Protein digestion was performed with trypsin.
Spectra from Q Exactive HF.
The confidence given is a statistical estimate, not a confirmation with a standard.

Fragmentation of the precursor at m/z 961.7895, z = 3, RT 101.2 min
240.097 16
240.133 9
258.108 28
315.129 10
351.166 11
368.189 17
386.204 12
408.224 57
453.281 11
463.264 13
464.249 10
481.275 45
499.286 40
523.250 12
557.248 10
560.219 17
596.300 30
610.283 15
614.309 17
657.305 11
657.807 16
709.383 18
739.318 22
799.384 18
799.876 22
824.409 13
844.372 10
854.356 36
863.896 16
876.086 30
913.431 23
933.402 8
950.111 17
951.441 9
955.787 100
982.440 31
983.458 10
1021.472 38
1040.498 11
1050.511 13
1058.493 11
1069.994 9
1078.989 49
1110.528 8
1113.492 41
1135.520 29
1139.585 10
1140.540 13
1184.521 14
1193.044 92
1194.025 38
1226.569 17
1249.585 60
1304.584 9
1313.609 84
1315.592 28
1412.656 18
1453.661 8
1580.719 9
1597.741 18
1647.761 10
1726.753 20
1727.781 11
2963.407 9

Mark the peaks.
  408.224 y4
  523.250 y5
  610.283 y6
  739.318 y7
  854.356 y8
  982.440 y9
  1113.492 y10
  557.248 y10^2
  1226.569 y11
  1313.609 y12
  657.305 y12^2
  1412.656 y13
  1597.741 y15
  799.384 y15^2
  863.896 y16^2
  913.431 y17^2
  1021.472 y19^2
  1078.989 y20^2
  1135.520 y21^2
  1193.044 y22^2
  1249.585 y23^2
  876.086 y24^3
  258.108 b2
  386.204 b3
  499.286 b4
  614.309 b5
  1058.493 b9
  1580.719 y15-NH3
  1069.994 y20-H2O^2
  1184.521 y22-NH3^2
  240.097 b2-H2O
  368.189 b3-H2O
  481.275 b4-H2O
  596.300 b5-H2O
  709.383 b6-H2O
  824.409 b7-H2O
  1040.498 b9-H2O
  1140.540 b10-NH3
  1453.661 b13-H2O
  955.787 prec-H2O^3
  315.129 EGQ internal
  657.807 y12^2 M+1

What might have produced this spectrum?
  EQKIDIDSEVEGQVSLMKDESDGGFK [99%]